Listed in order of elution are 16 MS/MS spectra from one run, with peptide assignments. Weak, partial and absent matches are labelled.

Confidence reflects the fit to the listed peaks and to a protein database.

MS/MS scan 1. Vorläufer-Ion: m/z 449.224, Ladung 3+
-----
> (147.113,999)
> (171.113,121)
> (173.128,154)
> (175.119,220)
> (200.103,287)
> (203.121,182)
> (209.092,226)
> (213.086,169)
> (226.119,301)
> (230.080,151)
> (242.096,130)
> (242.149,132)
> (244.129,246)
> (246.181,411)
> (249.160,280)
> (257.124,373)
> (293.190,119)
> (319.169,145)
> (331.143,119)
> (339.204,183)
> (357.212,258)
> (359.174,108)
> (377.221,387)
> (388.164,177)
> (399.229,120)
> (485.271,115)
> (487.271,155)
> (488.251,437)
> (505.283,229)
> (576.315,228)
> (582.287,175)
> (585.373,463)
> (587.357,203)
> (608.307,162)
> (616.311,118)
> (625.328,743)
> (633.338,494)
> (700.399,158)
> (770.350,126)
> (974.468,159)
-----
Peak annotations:
m/z 147.11: y1 +K
m/z 246.18: y2 +V
m/z 377.22: y3 +M
m/z 505.28: y4 +Q
m/z 576.32: y5 +A
m/z 633.34: y6 +G
m/z 244.13: b2 +DK
m/z 357.21: b3 +L
m/z 485.27: b4 +Q
m/z 582.29: b5 +N(-17.03)
m/z 770.35: b7 +MG
m/z 487.27: y4-H2O
m/z 488.25: y4-NH3
m/z 616.31: y6-NH3
m/z 226.12: b2-H2O
m/z 339.20: b3-H2O
m/z 200.10: int. AQ
m/z 242.15: int. LQ
m/z 257.12: int. GAQ
m/z 331.14: int. AQM
m/z 359.17: int. QMV
m/z 388.16: int. MGAQ
Putative peptide: DKLQN(-17.03)MGAQMVK 0.75 or anything else 0.25

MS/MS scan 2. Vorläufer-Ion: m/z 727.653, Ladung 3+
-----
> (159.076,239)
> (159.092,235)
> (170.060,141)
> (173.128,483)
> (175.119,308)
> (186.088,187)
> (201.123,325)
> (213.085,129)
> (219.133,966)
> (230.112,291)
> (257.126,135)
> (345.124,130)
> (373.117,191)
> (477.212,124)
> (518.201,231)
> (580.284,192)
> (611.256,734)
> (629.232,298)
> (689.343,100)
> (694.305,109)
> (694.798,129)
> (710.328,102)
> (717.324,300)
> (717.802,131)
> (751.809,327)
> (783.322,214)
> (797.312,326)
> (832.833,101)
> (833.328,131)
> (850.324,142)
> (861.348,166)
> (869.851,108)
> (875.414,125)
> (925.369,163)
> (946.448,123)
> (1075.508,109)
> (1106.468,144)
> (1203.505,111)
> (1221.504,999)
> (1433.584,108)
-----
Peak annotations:
m/z 219.13: y2 +SI
m/z 159.08: b2 +SA
m/z 230.11: b3 +A
m/z 580.28: b7
m/z 875.41: b10 +HGT
m/z 946.45: b11 +A
m/z 1106.47: b12 +C(+57.02)
m/z 1221.50: b13 +D
m/z 611.26: b13(2+)
m/z 1433.58: b15 +PN(+0.98)
m/z 797.31: b16(2+) +C(+57.02)
m/z 832.83: b17(2+) +A
m/z 861.35: b18(2+) +G
m/z 925.37: b19(2+) +Q
m/z 201.12: y2-H2O
m/z 1203.51: b13-H2O
m/z 186.09: int. GQ
m/z 213.09: int. DP
m/z 257.13: int. AGQ
m/z 373.12: int. C(+57.02)DP
m/z 629.23: int. PN(+0.98)C(+57.02)AGQ
m/z 833.33: b17(2+) iso1
Putative peptide: SAAAAHAHGTAC(+57.02)DPN(+0.98)C(+57.02)AGQLSI 0.95
Modifications: carbamidomethylation on C12, deamidation on N15 and carbamidomethylation on C16
Theoretical neutral mass: 2179.9375 Da
Bond coverage: 13 of 21
Stretches of unproven order: S1-A2, A4-A7, H8-T10, P14-N15, S21-I22

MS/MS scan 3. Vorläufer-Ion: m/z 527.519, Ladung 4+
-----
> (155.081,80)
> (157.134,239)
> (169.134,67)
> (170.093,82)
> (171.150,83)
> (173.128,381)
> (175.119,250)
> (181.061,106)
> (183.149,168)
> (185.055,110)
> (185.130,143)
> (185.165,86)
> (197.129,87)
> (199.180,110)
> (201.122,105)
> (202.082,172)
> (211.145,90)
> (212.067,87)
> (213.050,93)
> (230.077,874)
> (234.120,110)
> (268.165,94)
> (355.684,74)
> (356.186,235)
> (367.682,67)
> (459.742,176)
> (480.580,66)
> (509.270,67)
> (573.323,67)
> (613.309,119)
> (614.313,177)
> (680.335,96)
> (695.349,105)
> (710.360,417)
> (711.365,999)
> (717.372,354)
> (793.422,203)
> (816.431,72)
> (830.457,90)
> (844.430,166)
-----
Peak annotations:
m/z 175.12: y1 +R
m/z 717.37: y7
m/z 816.43: y8 +V
m/z 201.12: b2 +SL
m/z 367.68: b7(2+)
m/z 459.74: b9(2+) +LA
m/z 509.27: b10(2+) +V
m/z 173.13: a2
Putative peptide: SLGHTHTLAVC(+57.02)NVAT(-18.01)SAMVR 0.25 or SLGHTHTLAVC(+57.02)NVATS(-18.01)AMVR 0.15 or anything else 0.60

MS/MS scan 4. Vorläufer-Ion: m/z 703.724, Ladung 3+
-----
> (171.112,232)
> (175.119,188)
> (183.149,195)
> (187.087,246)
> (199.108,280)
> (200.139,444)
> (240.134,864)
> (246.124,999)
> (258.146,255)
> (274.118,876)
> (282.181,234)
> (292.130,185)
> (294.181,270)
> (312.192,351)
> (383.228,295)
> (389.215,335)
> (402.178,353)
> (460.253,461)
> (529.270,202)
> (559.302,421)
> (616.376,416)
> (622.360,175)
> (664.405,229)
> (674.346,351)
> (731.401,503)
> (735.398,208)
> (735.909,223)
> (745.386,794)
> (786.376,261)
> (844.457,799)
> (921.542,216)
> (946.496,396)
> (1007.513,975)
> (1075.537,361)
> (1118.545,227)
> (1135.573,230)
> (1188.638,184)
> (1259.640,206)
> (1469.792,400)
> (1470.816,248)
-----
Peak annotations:
m/z 731.40: y6
m/z 946.50: y8 +SQ
m/z 1075.54: y9 +E
m/z 1188.64: y10 +L
m/z 1259.64: y11 +A
m/z 1469.79: y13 +PI
m/z 735.40: y13(2+)
m/z 258.15: b2 +EK
m/z 921.54: b9
m/z 529.27: y9-H2O(2+)
m/z 240.13: b2-H2O
m/z 622.36: b6-H2O
m/z 282.18: int. LAP
m/z 294.18: int. PTL-H2O
m/z 312.19: int. PTL
m/z 383.23: int. PTLA
Putative peptide: EKPTLAPIALESQNGLK(+58.01)NK 0.30 or EKPTLAPIALESQNGLKNK(+58.01) 0.05 or anything else 0.65

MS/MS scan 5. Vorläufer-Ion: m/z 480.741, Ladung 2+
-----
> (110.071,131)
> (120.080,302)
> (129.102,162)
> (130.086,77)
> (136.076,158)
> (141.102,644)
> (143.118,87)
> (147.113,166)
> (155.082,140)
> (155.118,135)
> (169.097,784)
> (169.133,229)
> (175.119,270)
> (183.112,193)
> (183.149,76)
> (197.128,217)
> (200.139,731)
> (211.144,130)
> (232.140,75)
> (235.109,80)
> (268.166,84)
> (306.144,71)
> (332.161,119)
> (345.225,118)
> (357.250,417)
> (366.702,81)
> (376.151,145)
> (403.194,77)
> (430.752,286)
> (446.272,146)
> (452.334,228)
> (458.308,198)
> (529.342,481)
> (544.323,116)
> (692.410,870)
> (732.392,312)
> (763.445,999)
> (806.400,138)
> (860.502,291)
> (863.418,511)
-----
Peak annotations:
m/z 175.12: y1 +R
m/z 345.23: y3 +VA
m/z 446.27: y4 +T
m/z 806.40: y8
m/z 863.42: y9 +G
m/z 155.08: b2 +PG
Putative peptide: PGGSTDTVAR 0.85 or anything else 0.15
Modifications: none
Theoretical neutral mass: 959.4672 Da
Bond coverage: 5 of 9
Stretches of unproven order: G3-D6, V8-A9

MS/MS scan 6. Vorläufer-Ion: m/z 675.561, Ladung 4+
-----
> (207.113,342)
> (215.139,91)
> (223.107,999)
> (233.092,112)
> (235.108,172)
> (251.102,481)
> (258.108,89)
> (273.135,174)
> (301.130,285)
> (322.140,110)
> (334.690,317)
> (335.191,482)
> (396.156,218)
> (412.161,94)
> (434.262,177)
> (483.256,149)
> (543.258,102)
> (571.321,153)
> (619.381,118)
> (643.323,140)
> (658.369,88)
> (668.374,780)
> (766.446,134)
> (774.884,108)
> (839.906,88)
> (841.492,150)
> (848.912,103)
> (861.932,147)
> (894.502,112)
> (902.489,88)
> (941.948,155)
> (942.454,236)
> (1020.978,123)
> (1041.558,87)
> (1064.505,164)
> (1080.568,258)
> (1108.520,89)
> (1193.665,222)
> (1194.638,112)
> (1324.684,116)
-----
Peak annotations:
m/z 335.19: y3 +STK
m/z 434.26: y4 +V
m/z 619.38: y5 +K(+57.02)
m/z 766.45: y6 +F
m/z 894.50: y7 +Q
m/z 1080.57: y9 +GE
m/z 1193.67: y10 +L
m/z 1324.68: y11 +M
m/z 861.93: y15(2+)
m/z 941.95: y16(2+) +C(+57.02)
m/z 1020.98: y18(2+) +GT
m/z 1064.51: y19(2+) +S
m/z 251.10: b2 +YS
m/z 233.09: b2-H2O
m/z 396.16: b3-H2O
m/z 223.11: a2
m/z 207.11: int. YA-CO
m/z 235.11: int. YA
m/z 258.11: int. EQ
m/z 322.14: int. SYA
m/z 942.45: y16(2+) iso1
Putative peptide: YSYASSGTC(+57.02)GFGHMLGEQFK(+57.02)VSTK 0.90
Modifications: carbamidomethylation on C9 and carbamidomethylation on K20
Theoretical neutral mass: 2698.2156 Da
Bond coverage: 13 of 23
Stretches of unproven order: Y1-S2, Y3-S5, G7-T8, G10-H13, G16-E17, S22-K24

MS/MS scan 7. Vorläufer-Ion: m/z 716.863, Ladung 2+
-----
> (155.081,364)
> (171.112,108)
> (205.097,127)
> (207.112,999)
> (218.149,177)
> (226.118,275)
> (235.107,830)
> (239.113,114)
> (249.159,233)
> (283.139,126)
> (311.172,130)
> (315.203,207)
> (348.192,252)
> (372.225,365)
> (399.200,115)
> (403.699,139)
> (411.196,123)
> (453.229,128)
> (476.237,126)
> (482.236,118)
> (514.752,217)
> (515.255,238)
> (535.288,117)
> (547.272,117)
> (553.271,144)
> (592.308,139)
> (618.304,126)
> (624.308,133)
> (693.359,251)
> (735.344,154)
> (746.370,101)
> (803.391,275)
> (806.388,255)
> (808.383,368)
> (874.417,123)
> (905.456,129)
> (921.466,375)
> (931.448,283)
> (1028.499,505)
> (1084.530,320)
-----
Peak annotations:
m/z 218.15: y2 +AK
m/z 315.20: y3 +P
m/z 372.23: y4 +G
m/z 535.29: y5 +Y
m/z 592.31: y6 +G
m/z 693.36: y7 +T
m/z 808.38: y8 +D
m/z 921.47: y9 +L
m/z 1084.53: y10 +Y
m/z 235.11: b2 +SF
m/z 348.19: b3 +L
m/z 207.11: a2
m/z 155.08: int. GP
m/z 226.12: int. GPA
Putative peptide: SFLYLDTGYGPAK isolated at M+1 0.99
Modifications: none
Theoretical neutral mass: 1430.7082 Da
Bond coverage: 10 of 12
Stretches of unproven order: S1-F2, A12-K13

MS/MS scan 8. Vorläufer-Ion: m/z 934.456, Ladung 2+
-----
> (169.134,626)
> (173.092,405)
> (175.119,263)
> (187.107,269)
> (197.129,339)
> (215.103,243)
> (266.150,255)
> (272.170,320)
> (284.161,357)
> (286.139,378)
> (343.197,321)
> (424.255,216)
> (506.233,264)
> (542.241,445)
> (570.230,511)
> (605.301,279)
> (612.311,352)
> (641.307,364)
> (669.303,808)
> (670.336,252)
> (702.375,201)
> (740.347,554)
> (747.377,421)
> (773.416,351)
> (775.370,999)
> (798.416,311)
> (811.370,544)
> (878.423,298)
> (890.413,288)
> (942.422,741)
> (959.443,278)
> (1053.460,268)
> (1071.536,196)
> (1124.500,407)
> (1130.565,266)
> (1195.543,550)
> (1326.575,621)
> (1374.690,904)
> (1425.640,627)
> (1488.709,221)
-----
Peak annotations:
m/z 175.12: y1 +R
m/z 272.17: y2 +P
m/z 612.31: y5 +PEN
m/z 775.37: y6 +Y
m/z 1053.46: y8 +YD
m/z 1124.50: y9 +A
m/z 1195.54: y10 +A
m/z 1326.58: y11 +M
m/z 1425.64: y12 +V
m/z 173.09: b2 +TA
m/z 343.20: b4 +LG
m/z 424.26: b5-H2O
Putative peptide: TALGVVMAAYDYPENPR isolated at M+1 0.99
Modifications: none
Theoretical neutral mass: 1865.8982 Da
Bond coverage: 11 of 16
Stretches of unproven order: T1-A2, L3-G4, Y10-D11, P13-N15

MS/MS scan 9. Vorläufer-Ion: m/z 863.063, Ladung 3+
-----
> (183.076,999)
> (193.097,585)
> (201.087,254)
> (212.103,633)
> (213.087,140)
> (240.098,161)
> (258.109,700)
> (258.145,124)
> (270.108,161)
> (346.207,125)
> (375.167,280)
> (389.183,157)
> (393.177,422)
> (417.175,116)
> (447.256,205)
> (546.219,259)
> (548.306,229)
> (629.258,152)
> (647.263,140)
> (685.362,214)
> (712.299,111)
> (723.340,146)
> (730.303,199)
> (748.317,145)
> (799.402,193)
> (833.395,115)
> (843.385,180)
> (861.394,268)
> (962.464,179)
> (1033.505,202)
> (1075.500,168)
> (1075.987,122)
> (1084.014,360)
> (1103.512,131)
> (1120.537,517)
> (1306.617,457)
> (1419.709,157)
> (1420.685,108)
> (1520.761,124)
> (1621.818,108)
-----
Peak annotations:
m/z 346.21: y3 +AQK
m/z 447.26: y4 +T
m/z 548.31: y5 +T
m/z 685.36: y6 +H
m/z 799.40: y7 +N
m/z 962.46: y8 +Y
m/z 1033.51: y9 +A
m/z 1120.54: y10 +S
m/z 1306.62: y11 +W
m/z 1419.71: y12 +L
m/z 1520.76: y13 +T
m/z 1621.82: y14 +T
m/z 1084.01: y19(2+)
m/z 201.09: b2 +EA
m/z 258.11: b3 +G
m/z 258.15: y2-NH3
m/z 1103.51: y10-NH3
m/z 1075.50: y19-NH3(2+)
m/z 183.08: b2-H2O
m/z 240.10: b3-H2O
m/z 213.09: int. PN(+0.98)
m/z 270.11: int. PN(+0.98)G
m/z 389.18: int. AGYP
m/z 417.18: int. PN(+0.98)GF
m/z 546.22: int. PN(+0.98)GFE
m/z 647.26: int. PN(+0.98)GFET
Putative peptide: EAGYPN(+0.98)GFETTLWSAYNHTTAQK 0.90
Modifications: deamidation on N6
Theoretical neutral mass: 2586.1663 Da
Bond coverage: 15 of 22
Stretches of unproven order: E1-A2, P5-E9, A21-K23

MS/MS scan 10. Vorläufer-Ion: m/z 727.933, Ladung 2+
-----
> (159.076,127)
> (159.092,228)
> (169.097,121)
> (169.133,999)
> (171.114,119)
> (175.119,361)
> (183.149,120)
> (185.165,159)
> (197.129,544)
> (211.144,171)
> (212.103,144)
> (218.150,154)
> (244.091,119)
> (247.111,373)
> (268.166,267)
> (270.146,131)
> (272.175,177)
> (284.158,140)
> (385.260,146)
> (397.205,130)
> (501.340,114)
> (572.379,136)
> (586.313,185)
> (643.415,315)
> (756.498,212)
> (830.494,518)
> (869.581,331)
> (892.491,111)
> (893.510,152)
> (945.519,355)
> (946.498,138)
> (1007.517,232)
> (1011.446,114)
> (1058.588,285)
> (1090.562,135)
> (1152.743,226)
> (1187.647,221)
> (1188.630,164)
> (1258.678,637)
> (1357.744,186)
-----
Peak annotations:
m/z 218.15: y2 +AK
m/z 501.34: y5 +GLL
m/z 572.38: y6 +A
m/z 643.42: y7 +A
m/z 756.50: y8 +L
m/z 869.58: y9 +L
m/z 1152.74: y12 +PSV
Putative peptide: TSNPSVLLAAGLLAK 0.99
Modifications: none
Theoretical neutral mass: 1453.8504 Da
Bond coverage: 7 of 14
Stretches of unproven order: T1-N3, P4-V6, G11-L13, A14-K15

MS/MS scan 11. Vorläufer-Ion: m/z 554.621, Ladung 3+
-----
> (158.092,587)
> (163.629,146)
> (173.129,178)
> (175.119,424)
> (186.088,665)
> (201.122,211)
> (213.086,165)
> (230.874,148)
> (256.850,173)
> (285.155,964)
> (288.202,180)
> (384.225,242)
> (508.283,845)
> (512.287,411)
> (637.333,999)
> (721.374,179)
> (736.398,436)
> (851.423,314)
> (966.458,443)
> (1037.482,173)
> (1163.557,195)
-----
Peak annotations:
m/z 175.12: y1 +R
m/z 288.20: y2 +L
m/z 508.28: y4 +GY
m/z 637.33: y5 +E
m/z 736.40: y6 +V
m/z 851.42: y7 +D
m/z 966.46: y8 +D
m/z 1037.48: y9 +A
m/z 186.09: b2 +(+57.02)-GA
m/z 285.16: b3 +V
m/z 384.23: b4 +V
m/z 512.29: b5 +Q
m/z 158.09: a2
Putative peptide: (+57.02)-GAVVQLADDVEGYLR 0.75 or anything else 0.25

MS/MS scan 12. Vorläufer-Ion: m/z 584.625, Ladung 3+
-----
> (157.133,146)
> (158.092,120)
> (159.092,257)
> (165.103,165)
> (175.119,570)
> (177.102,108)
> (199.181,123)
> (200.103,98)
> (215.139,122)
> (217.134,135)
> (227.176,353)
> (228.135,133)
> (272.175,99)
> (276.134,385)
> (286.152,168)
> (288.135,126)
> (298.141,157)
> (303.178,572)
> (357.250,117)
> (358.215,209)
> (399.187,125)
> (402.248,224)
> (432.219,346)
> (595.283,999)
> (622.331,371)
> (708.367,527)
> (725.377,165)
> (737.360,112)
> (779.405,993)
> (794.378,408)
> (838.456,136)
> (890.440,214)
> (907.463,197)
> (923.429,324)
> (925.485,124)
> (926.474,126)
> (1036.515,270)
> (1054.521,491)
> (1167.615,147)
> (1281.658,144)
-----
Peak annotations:
m/z 175.12: y1 +R
m/z 402.25: y3 +QV
m/z 622.33: y5 +GY
m/z 737.36: y6 +N(+0.98)
m/z 794.38: y7 +G
m/z 923.43: y8 +E
m/z 1036.52: y9 +L
m/z 158.09: y1-NH3
m/z 298.14: b3-H2O
m/z 399.19: b4-H2O
m/z 159.09: immonium W
Putative peptide: DSLTWLLEGN(+0.98)GYQVR 0.95
Modifications: deamidation on N10
Theoretical neutral mass: 1750.8526 Da
Bond coverage: 7 of 14
Stretches of unproven order: D1-L6, G11-Y12, Q13-V14

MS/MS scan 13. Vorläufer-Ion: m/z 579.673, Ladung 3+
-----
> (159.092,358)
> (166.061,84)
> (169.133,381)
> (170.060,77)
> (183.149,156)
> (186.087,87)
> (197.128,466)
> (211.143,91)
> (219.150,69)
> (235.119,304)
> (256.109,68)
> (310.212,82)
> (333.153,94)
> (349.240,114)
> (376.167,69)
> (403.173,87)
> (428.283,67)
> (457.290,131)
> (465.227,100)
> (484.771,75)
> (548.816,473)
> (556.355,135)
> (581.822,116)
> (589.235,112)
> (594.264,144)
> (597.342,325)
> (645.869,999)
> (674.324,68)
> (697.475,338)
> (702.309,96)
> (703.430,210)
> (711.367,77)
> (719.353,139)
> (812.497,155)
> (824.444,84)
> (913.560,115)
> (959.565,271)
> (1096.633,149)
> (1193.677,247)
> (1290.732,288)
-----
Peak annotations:
m/z 457.29: y4
m/z 556.36: y5 +V
m/z 703.43: y6 +F
m/z 913.56: y8 +PL
m/z 711.37: b6
m/z 824.44: b7 +I
m/z 219.15: a2
Putative peptide: VFPHMVIPLFVGRPK 0.85 or anything else 0.15
Modifications: none
Theoretical neutral mass: 1735.9960 Da
Bond coverage: 5 of 14
Stretches of unproven order: V1-V6, P8-L9, G12-K15

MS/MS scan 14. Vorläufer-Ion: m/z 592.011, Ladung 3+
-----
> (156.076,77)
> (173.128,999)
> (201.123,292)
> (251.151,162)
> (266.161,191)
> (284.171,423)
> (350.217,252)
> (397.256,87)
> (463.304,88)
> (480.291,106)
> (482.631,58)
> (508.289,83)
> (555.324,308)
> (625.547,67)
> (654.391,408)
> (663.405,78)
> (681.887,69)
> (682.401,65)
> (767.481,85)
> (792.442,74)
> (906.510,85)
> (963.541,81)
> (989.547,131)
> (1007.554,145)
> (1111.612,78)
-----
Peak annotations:
m/z 284.17: y2 +HK
m/z 397.26: y3 +I
m/z 555.32: y5 +SA
m/z 654.39: y6 +V
m/z 767.48: y7 +I
m/z 1111.61: y10 +ENT
m/z 201.12: b2 +TV
m/z 906.51: b8
m/z 1007.55: b9 +T
m/z 266.16: y2-H2O
m/z 989.55: b9-H2O
m/z 173.13: a2
m/z 251.15: int. HL
m/z 350.22: int. LVH
m/z 463.30: int. LVHL
Putative peptide: TVLVHLENTIVSAIHK 0.99
Modifications: none
Theoretical neutral mass: 1773.0149 Da
Bond coverage: 8 of 15
Stretches of unproven order: T1-V2, L3-L6, E7-N8, S12-A13, H15-K16

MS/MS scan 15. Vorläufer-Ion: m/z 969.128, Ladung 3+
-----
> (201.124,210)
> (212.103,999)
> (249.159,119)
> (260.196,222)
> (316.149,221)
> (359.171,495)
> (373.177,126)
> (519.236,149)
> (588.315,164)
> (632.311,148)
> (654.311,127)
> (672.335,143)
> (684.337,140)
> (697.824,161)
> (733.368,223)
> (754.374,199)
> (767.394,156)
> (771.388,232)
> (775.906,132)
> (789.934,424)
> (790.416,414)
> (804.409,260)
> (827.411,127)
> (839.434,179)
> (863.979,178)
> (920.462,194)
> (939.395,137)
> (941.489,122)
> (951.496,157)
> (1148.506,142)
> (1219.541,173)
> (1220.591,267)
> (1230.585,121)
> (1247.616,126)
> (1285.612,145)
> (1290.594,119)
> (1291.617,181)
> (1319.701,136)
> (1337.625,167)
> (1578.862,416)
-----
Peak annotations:
m/z 519.24: y4
m/z 733.37: y6 +TL
m/z 804.41: y7 +A
m/z 1148.51: y10 +N(+0.98)DN
m/z 1219.54: y11 +A
m/z 1290.59: y12 +A
m/z 201.12: b2 +SL
m/z 316.15: b3 +D
m/z 771.39: b7
m/z 941.49: b9 +VA
m/z 373.18: y3-NH3
m/z 654.31: b6-H2O
m/z 754.37: b7-NH3
Putative peptide: SLDLDQVVADAQAAFAAAN(+0.98)DNATLENEK 0.50 or SLDLDQVVADAQAAFAAANDN(+0.98)ATLENEK 0.40

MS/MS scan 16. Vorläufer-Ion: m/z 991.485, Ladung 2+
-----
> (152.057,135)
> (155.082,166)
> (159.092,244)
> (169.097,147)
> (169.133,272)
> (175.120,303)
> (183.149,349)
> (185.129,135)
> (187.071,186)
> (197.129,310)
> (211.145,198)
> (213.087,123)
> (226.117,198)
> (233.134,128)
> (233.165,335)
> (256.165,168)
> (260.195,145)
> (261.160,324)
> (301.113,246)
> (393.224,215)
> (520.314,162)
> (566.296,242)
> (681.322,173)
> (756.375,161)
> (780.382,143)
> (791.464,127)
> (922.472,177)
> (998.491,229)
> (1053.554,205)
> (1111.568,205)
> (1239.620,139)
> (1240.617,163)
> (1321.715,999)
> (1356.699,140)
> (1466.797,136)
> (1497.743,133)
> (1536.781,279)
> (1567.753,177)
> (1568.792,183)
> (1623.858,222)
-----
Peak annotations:
m/z 175.12: y1 +R
m/z 566.30: y4 +EYV
m/z 681.32: y5 +D
m/z 780.38: y6 +V
m/z 1239.62: y10
m/z 1567.75: y13 +AQE
m/z 187.07: b2 +GE
m/z 301.11: b3 +N
m/z 1240.62: y10 iso1
Putative peptide: GENIAQEFQAIVDEYVR isolated at M+1 0.95
Modifications: none
Theoretical neutral mass: 1979.9589 Da
Bond coverage: 8 of 16
Stretches of unproven order: G1-E2, A5-E7, F8-I11, E14-V16

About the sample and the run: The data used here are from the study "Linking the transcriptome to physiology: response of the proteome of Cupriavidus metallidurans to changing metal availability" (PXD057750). Derived from Cupriavidus metallidurans CH34. Sample details: medium: Tris-buffered mineral salt medium with sodium gluconate. The proteins underwent trypsin digestion. Fragment spectra were generated by HCD and measured on Orbitrap Exploris 480.